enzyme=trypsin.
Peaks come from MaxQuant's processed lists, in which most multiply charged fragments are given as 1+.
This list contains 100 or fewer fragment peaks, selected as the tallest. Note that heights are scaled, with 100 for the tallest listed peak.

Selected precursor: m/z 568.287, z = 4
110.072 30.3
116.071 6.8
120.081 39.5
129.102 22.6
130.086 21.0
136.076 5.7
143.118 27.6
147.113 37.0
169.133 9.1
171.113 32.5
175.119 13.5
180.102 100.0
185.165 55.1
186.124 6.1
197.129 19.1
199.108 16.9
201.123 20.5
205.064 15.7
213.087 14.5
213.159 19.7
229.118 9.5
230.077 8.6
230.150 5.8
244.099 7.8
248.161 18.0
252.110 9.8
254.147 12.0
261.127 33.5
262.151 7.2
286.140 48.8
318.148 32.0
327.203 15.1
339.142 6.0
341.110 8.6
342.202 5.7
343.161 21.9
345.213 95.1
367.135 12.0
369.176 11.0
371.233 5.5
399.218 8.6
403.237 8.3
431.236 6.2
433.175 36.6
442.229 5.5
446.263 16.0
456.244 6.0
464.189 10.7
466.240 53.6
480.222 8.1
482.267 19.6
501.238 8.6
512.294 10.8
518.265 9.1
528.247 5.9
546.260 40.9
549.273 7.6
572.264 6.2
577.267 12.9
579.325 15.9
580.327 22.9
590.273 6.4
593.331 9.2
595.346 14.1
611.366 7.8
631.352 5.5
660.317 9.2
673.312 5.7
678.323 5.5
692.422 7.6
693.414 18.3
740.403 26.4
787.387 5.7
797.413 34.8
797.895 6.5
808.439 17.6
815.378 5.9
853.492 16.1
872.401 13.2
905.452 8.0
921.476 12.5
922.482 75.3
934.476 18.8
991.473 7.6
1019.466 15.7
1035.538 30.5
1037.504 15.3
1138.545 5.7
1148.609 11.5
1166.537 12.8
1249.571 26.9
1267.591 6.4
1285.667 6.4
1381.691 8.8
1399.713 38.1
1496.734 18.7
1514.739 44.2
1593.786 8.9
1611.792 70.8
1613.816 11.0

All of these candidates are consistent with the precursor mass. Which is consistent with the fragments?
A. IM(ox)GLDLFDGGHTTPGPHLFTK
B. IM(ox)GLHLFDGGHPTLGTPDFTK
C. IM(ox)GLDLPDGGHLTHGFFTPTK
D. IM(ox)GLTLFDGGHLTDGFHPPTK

C fits best.

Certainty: 99%
Ions assigned: [(345.213, "y(3)+"), (1611.792, "y(15)+"), (286.140, "int(GLD)"), (1514.739, "y(14)+"), (546.260, "b(5)+"), (120.081, "imm(F)"), (1399.713, "y(13)+"), (147.113, "y(1)+"), (433.175, "int(M(ox)GLD)"), (797.413, "y(7)+"), (261.127, "b(2)+"), (171.113, "int(GL)"), (318.148, "b(3)+"), (110.072, "imm(H)"), (143.118, "int(GL-CO)"), (740.403, "y(6)+"), (129.102, "y(1)-H2O+"), (130.086, "y(1)-NH3+"), (201.123, "int(LD-CO)"), (197.129, "b(2)-CH4SO+"), (934.476, "y(8)+"), (1496.734, "y(14)-H2O+"), (248.161, "y(2)+"), (199.108, "int(TP)"), (446.263, "y(4)+"), (205.064, "int(M(ox)G)"), (327.203, "y(3)-H2O+"), (213.087, "int(PD)"), (595.346, "b(6)-CH4SO+"), (367.135, "int(DGGH)"), (1148.609, "y(10)+"), (1613.816, "b(16)-CH4SO+"), (464.189, "int(PDGGH)"), (252.110, "int(GGH)"), (229.118, "int(LD)"), (593.331, "y(5)+"), (518.265, "y(9)++"), (1593.786, "y(15)-H2O+"), (1381.691, "y(13)-H2O+"), (230.077, "int(DGG)"), (399.218, "y(7)++"), (403.237, "a(4)+"), (116.071, "y(2)-NH3++"), (797.895, "y(15)-NH3++"), (1285.667, "y(11)+"), (431.236, "b(4)+"), (528.247, "b(5)-H2O+"), (230.150, "y(2)-H2O+"), (342.202, "int(LDL)")]